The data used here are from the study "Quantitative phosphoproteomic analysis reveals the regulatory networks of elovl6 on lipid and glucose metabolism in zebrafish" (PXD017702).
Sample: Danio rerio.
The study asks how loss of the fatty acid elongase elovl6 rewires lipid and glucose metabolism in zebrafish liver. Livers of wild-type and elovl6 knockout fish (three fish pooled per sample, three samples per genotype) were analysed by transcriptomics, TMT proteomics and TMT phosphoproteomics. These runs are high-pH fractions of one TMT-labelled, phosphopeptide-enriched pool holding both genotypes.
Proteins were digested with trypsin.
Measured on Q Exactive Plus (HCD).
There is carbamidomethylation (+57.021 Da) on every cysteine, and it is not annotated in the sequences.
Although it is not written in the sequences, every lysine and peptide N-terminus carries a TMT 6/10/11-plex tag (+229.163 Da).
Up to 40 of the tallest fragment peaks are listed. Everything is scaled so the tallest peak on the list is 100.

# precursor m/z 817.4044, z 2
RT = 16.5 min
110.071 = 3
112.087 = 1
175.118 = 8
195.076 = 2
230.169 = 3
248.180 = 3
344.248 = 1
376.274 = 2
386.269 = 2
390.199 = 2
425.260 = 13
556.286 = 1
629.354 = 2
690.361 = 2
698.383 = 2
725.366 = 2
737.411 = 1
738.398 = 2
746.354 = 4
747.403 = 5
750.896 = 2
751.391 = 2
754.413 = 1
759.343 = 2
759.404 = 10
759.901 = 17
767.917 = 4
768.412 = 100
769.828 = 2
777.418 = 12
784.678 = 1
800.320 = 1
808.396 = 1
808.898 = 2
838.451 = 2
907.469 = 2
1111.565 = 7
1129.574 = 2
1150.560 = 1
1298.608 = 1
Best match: RNES[Phospho]LGAGDHLR
ID confidence: confident
Modified residues: phosphorylation on S4; Molecular formula: C61[13C]4H110N22[15N]O24P; Mass error: +0.4 ppm; Intensity explained: 65%; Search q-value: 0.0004; Neutral mass: 1632.794 Da; Order not shown by the fragments: N2-E3, G6-D9, H10-L11
Labelled peaks: y1 175.12, y3 425.26, y7 725.37, y8 838.45, b1 386.27, b3 629.35, y9-H3PO4 907.47, y11-H3PO4 1150.56, b9-H3PO4 1111.57, b9-H3PO4++ 556.29, prec-H3PO4++ 768.41, prec-H2O++ 808.40, imm. H 110.07, imm. R-NH3 112.09, intact tag 230.17, prec-H2O++ isotope 808.90